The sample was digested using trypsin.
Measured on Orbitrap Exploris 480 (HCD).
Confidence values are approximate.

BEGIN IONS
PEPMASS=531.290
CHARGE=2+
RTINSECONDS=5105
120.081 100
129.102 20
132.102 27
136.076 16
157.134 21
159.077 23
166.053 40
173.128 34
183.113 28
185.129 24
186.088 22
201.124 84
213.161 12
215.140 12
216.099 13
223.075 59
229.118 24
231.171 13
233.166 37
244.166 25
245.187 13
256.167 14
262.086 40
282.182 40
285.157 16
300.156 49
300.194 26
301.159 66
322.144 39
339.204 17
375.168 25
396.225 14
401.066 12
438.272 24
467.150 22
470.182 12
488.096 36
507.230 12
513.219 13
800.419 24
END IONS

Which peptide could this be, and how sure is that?
VTVVGVGQVGM[Oxidation]
Posterior probability: 99%

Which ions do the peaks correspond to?
159.077 -> y2-CH4SO, 166.053 -> y1, 173.128 -> a2, 183.113 -> b2-H2O, 201.124 -> b2, 223.075 -> y2, 256.167 -> internal-VVG, 282.182 -> b3-H2O, 285.157 -> internal-VGQ, 300.194 -> b3, 322.144 -> y3, 438.272 -> b5-H2O, 507.230 -> y5